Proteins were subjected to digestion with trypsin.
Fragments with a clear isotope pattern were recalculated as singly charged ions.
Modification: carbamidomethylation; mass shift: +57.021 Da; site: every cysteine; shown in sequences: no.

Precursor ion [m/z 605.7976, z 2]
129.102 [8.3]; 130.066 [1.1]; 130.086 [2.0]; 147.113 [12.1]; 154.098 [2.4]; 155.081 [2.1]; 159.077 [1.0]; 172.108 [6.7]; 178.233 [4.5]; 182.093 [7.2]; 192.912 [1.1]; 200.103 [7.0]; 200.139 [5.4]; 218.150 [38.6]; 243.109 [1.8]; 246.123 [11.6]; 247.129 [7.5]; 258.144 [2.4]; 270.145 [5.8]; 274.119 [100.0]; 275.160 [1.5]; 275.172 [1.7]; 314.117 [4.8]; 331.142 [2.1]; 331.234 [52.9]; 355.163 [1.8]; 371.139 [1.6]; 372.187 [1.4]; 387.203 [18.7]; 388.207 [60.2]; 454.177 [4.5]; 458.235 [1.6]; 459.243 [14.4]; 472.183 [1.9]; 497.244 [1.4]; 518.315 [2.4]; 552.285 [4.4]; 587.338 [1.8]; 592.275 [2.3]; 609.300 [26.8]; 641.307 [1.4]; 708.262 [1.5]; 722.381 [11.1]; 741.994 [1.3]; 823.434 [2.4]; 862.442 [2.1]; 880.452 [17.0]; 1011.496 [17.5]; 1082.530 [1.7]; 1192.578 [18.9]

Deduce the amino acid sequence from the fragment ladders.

With a charge of 2+, the precursor at m/z 605.7976 amounts to 1209.581 Da as a neutral molecule.

From a start of water plus a proton (19.018), the y ions read from the C-terminal end:
y1 147.113: +128.095 = K
y2 275.172: +128.059 = Q
y4 552.285: +277.113 = perhaps N + Y (order unknown)
y5 609.300: +57.015 = G
y6 722.381: +113.081 = L/I
y7 823.434: +101.053 = T
y8 880.452: +57.018 = G
y9 1011.496: +131.044 = M
y10 1082.530: +71.034 = A
Gap between the last y ion and the whole peptide (MH+): 128.06 = Q

Series: b; read from: N-terminus; start: a proton (1.007):
b2 200.103: +199.096 = perhaps A + Q (order unknown)
b3 331.142: +131.039 = M

Sequence with mass gaps: QAMGTLG[277.113]QK. L is written for L/I.

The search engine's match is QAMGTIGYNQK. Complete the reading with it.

- YN: calculated 277.106, observed 277.113
Total: 1209.581 Da calculated, 1209.581 Da from the precursor.

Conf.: 0.99
Peak identities: y(1) = 147.113, y(2) = 275.172, y(4) = 552.285, y(5) = 609.300, y(6) = 722.381, y(7) = 823.434, y(8) = 880.452, y(9) = 1011.496, y(10) = 1082.530, b(2) = 200.103, b(3) = 331.142, y(1)-H2O = 129.102, y(1)-NH3 = 130.086, y(2)-NH3 = 258.144, y(3)-NH3 = 372.187, y(5)-NH3 = 592.275, y(8)-H2O = 862.442, y(9)-H2O++ = 497.244, b(2)-H2O = 182.093, b(3)-NH3 = 314.117, b(4)-NH3 = 371.139, b(5)-NH3 = 472.183, b(7)-H2O = 641.307, a(2) = 172.108